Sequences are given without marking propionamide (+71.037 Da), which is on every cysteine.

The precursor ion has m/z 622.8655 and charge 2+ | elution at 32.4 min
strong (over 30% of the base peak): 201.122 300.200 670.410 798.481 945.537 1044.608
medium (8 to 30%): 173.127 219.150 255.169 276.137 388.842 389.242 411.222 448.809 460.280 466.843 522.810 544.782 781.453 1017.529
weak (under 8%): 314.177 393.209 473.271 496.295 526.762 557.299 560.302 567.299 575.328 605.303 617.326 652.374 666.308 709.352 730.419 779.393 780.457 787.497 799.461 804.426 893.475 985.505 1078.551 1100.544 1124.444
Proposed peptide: SLVFQPLAELK
ID confidence: 99%
Modifications: none
Molecular formula: C59H97N13O16
Backbone bonds with an ion: 6 of 10
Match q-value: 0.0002
Residues the ladder does not order: S1-L2, P6-L7, E9-K11
Fragment assignments:
| m/z | ion |
|---|---|
| 173.127 | a2 |
| 201.122 | b2 |
| 389.242 | y3 |
| 411.222 | PLAE internal |
| 460.280 | y4 |
| 473.271 | y8++ |
| 522.810 | y9++ |
| 557.299 | b5-H2O |
| 575.328 | b5 |
| 670.410 | y6 |
| 780.457 | y7-H2O |
| 781.453 | y7-NH3 |
| 798.481 | y7 |
| 945.537 | y8 |
| 1044.608 | y9 |

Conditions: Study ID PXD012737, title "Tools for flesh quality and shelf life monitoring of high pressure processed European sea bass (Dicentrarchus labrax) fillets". Species sampled: Dicentrarchus labrax. The digesting enzyme was trypsin. Mass spectrometer used: TripleTOF 5600.